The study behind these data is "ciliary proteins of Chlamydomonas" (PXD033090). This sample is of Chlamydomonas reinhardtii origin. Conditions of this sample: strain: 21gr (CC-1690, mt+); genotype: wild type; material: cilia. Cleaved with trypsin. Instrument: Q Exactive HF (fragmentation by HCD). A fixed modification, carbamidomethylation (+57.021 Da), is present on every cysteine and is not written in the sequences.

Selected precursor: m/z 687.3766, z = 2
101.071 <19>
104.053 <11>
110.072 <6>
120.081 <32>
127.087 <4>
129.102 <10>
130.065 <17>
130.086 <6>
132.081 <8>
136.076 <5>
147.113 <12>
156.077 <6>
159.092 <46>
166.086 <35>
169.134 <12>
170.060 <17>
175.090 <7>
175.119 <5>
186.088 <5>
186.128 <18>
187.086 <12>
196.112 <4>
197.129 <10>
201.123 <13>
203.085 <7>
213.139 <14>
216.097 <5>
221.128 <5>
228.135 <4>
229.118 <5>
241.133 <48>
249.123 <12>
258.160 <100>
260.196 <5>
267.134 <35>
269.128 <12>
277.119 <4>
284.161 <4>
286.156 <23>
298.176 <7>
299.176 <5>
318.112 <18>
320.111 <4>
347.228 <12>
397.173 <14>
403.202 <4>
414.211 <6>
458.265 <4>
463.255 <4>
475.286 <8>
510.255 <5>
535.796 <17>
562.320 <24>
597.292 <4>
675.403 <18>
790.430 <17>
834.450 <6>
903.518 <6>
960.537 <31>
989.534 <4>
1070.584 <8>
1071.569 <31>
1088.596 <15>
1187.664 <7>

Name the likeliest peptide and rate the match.
#1 WVQGLDLSQSLK (99%)

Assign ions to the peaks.
101.071	imm Q
129.102	y(1)-H2O
130.086	y(1)-NH3
147.113	y(1)
159.092	imm W
186.088	int. QG
201.123	int. LS
216.097	int. SQ
228.135	int. VQ
229.118	int. LD
258.160	a(2)
260.196	y(2)
286.156	b(2)
347.228	y(3)
414.211	b(3)
458.265	y(4)-NH3
475.286	y(4)
535.796	y(10)-H2O 2+
562.320	y(5)
675.403	y(6)
790.430	y(7)
903.518	y(8)
960.537	y(9)
1070.584	y(10)-H2O
1071.569	y(10)-NH3
1088.596	y(10)
1187.664	y(11)

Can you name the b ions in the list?
b2 and b3.

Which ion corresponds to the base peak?
The ion at m/z 258.160 is a(2), corresponding to the first 2 residues (WV), charge 1+, minus CO.